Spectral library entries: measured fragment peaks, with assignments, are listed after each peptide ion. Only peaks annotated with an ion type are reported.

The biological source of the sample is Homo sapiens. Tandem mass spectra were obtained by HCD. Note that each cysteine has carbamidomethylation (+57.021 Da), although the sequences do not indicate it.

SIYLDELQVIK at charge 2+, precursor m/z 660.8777
<pre>
129.10|5 y1-18;
130.09|5 y1-17;
136.08|63 immonium Y;
147.11|10 y1;
173.13|100 a2;
201.12|36 b2;
242.15|4 internal-LQ;
245.08|5 internal-DE;
249.16|33 internal-IY-28;
260.20|9 y2;
277.16|10 internal-IY;
341.22|3 internal-LQV;
358.16|8 internal-LDE;
359.27|9 y3;
364.19|20 b3;
371.19|3 internal-ELQ;
392.18|7 internal-YLD;
486.22|9 internal-DELQ;
487.33|8 y4;
521.23|4 internal-YLDE;
600.41|12 y5;
729.45|15 y6;
844.48|70 y7;
957.57|43 y8;
1120.63|57 y9
</pre>
Assignment confidence: 99%

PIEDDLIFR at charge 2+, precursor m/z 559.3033
<pre>
120.08|2 immonium F;
158.09|2 y1-17;
175.12|14 y1;
183.15|100 a2;
211.15|21 b2;
305.16|3 y2-17;
322.19|4 y2;
435.28|5 y3;
548.36|27 y4;
663.39|30 y5;
778.42|12 y6;
889.45|14 y7-18;
907.46|85 y7;
1020.55|25 y8
</pre>
Assignment confidence: 99%

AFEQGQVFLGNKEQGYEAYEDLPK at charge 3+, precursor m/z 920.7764
<pre>
120.08|62 immonium F;
129.10|19 y1-18;
186.09|14 internal-QG;
191.12|100 a2;
219.11|73 b2;
226.15|16 y2-18;
240.10|33 internal-EQ-18;
244.17|89 y2;
258.11|21 internal-EQ;
277.12|13 internal-FE;
314.15|19 internal-QGQ;
348.15|24 b3;
357.25|32 y3;
472.28|16 y4;
601.32|14 y5;
760.36|12 b7;
764.38|19 y6;
835.42|28 y7;
870.91|40 y15(2+);
927.45|26 y16(2+);
964.46|23 y8;
1000.98|47 y17(2+);
1001.48|71 y17(2+) 13C;
1050.52|31 y18(2+);
1143.06|37 y20(2+);
1143.56|65 y20(2+) 13C;
1184.55|35 y10;
1198.58|15 y21-17(2+);
1207.09|13 y21(2+);
1271.62|13 y22(2+);
1272.11|23 y22(2+) 13C;
1312.61|14 y11;
1441.64|15 y12
</pre>
Assignment confidence: 99%

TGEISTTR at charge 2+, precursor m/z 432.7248
<pre>
131.08|11 a2;
159.08|44 b2;
175.12|5 y1;
187.07|6 internal-GE;
201.12|4 internal-IS;
215.14|4 internal-EI-28;
243.13|4 internal-EI;
260.13|4 a3;
270.11|6 b3-18;
276.17|5 y2;
288.12|67 b3;
300.16|2 internal-GEI;
344.68|2 y6-18(2+);
377.22|15 y3;
401.20|11 b4;
423.72|19 parent-18(2+);
464.25|100 y4;
577.33|81 y5;
688.36|4 y6-18;
706.37|38 y6;
763.40|28 y7
</pre>
Assignment confidence: 99%

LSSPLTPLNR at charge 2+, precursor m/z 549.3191
<pre>
157.10|7 internal-SP-28;
173.13|10 a2;
175.12|8 y1;
183.11|18 b2-18;
183.15|19 internal-PL-28;
185.09|9 internal-SP;
201.12|13 b2;
211.14|20 internal-PL;
270.14|22 b3-18;
280.17|40 internal-SPL-18;
291.67|8 y5-18(2+);
294.18|5 internal-PLT-18;
298.18|8 internal-SPL;
312.19|14 internal-PLT;
396.74|23 y7-18(2+);
399.22|4 internal-SPLT;
405.75|40 y7(2+);
440.26|17 y8-18(2+);
449.26|12 y8(2+);
499.30|100 y4;
600.35|98 y5;
713.43|32 y6;
810.48|64 y7;
897.51|27 y8;
984.54|28 y9
</pre>
Assignment confidence: 99%